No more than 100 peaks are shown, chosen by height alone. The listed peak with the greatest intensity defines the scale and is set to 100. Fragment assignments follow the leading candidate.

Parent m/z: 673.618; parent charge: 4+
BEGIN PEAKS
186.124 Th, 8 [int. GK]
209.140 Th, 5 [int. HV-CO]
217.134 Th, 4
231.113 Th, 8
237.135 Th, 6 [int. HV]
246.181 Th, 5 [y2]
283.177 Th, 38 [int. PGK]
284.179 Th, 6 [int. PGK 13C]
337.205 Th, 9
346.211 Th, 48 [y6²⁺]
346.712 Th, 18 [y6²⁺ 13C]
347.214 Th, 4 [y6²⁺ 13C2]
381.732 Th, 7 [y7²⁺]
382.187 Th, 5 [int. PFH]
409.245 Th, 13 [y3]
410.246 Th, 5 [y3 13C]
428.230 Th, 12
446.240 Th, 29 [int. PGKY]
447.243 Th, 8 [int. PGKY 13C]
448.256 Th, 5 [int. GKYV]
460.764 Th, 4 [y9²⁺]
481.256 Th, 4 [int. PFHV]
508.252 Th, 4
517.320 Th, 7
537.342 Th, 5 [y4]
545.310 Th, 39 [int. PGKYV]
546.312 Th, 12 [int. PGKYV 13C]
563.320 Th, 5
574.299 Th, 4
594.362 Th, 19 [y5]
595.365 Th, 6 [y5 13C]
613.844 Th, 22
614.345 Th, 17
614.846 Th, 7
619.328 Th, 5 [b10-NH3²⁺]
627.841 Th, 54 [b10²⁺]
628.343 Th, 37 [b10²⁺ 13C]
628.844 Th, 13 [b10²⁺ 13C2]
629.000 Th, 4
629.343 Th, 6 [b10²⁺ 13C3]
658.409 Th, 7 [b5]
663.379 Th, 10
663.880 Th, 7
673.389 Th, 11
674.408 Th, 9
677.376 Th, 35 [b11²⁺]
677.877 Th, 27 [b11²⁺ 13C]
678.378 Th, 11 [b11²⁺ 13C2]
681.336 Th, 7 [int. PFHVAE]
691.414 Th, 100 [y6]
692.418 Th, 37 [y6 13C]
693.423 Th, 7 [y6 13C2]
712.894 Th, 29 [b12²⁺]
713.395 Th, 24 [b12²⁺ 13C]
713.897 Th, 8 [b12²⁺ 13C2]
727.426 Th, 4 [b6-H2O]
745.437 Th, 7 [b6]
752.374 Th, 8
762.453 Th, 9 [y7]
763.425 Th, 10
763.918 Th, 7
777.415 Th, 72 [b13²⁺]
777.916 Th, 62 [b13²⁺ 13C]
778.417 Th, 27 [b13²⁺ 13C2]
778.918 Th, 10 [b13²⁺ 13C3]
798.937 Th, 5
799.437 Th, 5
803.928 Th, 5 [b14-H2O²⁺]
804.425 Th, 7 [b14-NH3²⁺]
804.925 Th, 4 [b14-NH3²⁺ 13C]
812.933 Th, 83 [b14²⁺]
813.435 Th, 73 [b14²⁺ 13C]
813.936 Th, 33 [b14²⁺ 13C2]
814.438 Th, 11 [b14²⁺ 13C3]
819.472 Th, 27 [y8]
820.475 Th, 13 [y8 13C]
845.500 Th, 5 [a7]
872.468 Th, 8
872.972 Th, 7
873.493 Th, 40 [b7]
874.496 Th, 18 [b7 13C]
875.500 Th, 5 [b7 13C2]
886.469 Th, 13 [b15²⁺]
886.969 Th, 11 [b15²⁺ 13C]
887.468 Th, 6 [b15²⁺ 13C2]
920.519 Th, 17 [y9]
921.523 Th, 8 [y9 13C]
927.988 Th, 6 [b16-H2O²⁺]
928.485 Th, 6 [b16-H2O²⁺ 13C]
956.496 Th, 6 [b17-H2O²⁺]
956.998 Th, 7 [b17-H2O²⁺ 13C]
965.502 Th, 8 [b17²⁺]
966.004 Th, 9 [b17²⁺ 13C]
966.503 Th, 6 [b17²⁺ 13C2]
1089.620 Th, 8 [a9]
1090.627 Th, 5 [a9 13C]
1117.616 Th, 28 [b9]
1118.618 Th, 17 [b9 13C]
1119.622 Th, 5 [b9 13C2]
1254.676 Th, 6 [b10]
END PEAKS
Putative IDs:
* IQRFLSQPFHVAEAFTGAPGKYVK - near certain, 99%
Mods: none; Elemental formula: C127H191N33O32; Bonds covered: 17 of 23; Species: Nitrospira moscoviensis; Neutral mass: 2690.443 Da; Residues the ladder does not order: I1-L5, P8-F9, V23-K24

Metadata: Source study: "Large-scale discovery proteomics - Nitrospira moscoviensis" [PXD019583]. Source species: Nitrospira moscoviensis. Experimental condition: strain: M-1; genome: NZ_CP011801.1; material: cells; medium: NOB mineral salts medium with nitrite; setting: membrane bioreactor, steady state; extract: membrane protein fraction (DDM solubilised). The proteins underwent trypsin digestion. Acquisition instrument: Q Exactive.